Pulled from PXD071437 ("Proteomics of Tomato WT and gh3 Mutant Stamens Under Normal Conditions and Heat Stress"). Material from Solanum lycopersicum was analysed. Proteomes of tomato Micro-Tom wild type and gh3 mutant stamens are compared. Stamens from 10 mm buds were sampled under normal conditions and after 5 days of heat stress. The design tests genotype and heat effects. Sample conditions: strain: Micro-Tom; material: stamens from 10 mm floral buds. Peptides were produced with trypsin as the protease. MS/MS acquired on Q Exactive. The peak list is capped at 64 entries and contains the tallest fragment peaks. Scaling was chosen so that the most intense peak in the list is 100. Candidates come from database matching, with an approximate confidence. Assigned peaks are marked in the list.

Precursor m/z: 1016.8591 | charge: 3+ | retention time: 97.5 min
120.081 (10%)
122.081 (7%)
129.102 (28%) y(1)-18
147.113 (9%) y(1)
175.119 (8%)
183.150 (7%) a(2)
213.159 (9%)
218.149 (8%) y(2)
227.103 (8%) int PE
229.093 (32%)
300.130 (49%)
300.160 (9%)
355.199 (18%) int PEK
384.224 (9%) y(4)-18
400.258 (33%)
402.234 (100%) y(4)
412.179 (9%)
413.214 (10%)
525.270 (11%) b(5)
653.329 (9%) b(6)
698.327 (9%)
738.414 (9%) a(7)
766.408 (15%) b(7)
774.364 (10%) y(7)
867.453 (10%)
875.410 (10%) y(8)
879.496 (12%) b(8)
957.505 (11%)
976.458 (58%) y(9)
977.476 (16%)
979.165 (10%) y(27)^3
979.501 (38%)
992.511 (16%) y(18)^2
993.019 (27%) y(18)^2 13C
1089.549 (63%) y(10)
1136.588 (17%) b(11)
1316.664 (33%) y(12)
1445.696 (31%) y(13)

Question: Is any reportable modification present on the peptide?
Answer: Modifications to report: none.

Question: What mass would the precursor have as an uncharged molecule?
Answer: Applying (m/z − 1.00728) × 3 yields 3047.555 Da.

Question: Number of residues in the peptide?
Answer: 28 residues.

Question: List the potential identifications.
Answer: LPQGEQLLADAPEKIENILTTEQDPSAK
Estimated probability: 0.99
Not ruled out: none found